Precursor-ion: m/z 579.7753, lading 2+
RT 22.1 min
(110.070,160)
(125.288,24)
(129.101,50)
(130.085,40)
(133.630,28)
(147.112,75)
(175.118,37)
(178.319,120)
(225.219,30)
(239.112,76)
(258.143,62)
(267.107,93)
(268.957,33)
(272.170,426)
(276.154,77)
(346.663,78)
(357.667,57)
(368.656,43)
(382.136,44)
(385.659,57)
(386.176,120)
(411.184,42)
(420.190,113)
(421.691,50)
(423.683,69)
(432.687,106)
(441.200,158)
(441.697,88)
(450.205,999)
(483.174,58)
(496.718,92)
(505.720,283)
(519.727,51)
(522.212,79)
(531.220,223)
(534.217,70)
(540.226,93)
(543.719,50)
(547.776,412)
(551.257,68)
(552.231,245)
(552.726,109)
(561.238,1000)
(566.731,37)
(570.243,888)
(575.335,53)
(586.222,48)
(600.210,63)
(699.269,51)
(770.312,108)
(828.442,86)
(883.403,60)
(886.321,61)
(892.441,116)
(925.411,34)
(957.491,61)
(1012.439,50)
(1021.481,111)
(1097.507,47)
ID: HEDAM[+15.9949]VAIEK (99%)
PTMs: oxidation on M5
Formula: C48H79N13O18S
Calculated mass: 1157.5387 Da
Error: -2.3 ppm
Share of listed intensity explained: 23%
Cleavages seen: 8 of 9
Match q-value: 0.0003
Ion assignments: immonium H = 110.070, y1-H2O = 129.101, y1-NH3 = 130.085, y1 = 147.112, a2 = 239.112, y2-H2O = 258.143, b2 = 267.107, y2 = 276.154, b3 = 382.136, b7^2 = 385.659, precursor-CH4SO^2 = 547.776, b5 = 600.210, b6 = 699.269, b7 = 770.312, y8-CH4SO = 828.442, b8 = 883.403, y8 = 892.441, y9-CH4SO = 957.491, b9 = 1012.439, y9 = 1021.481

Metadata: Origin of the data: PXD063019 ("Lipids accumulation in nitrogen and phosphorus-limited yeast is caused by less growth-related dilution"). Species in the dataset: Yarrowia lipolytica and Rhodotorula toruloides. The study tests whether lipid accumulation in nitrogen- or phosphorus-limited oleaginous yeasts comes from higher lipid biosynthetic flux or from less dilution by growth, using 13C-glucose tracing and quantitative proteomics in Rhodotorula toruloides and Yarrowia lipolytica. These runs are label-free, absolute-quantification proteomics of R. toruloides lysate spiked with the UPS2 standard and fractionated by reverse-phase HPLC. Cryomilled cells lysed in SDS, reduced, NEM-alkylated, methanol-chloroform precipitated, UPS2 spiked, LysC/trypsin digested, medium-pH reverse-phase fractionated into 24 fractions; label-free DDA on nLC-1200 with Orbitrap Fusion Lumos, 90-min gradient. Conditions of this sample: strain: IFO0880; material: cells; method: label-free data-dependent acquisition, Orbitrap Fusion Lumos. The proteins were cleaved with trypsin. Frag. method: HCD.